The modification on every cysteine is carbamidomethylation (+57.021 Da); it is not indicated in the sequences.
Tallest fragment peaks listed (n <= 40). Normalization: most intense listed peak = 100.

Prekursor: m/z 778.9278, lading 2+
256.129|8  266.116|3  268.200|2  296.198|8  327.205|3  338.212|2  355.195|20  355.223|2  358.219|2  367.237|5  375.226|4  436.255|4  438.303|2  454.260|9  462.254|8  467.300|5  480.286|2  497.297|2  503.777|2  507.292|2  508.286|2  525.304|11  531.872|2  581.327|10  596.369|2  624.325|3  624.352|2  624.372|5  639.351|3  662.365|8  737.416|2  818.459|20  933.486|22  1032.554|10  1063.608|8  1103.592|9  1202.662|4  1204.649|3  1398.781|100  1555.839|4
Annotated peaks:
y3 375.226
y4 462.254
y6 662.365
y8 818.459
y9 933.486
y10 1032.554
y11 1103.592
y12 1202.662
y14 1398.781
b3 256.129
b4 355.195
b5 454.260
b6 525.304
b7 624.372
b5-18 436.255
b6-18 507.292
int PVV 296.198
int PVVAVD 581.327
Match: SAPVVAVDGVSLSVEK - firm, 99%
Modifications: none
Molecular formula: C68H117N17O24
Calculated mass: 1555.8457 Da
Matched intensity: 81%
Source protein: ABC transporter related (Amuc_0672, B2UPX4)
Residues: 25-40
Order not shown by the fragments: S1-A2, G9-V10, S11-L12, V14-K16

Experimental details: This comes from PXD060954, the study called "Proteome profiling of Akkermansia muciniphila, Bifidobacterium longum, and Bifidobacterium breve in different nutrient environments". Taxonomy: Akkermansia muciniphila ATCC BAA-835. The sample: strain: ATCC BAA-835; treatment: monoculture; medium: BHI base medium; material: cell pellet; time: 24 h. The digestion used trypsin. The mass spectrometer was timsTOF Pro.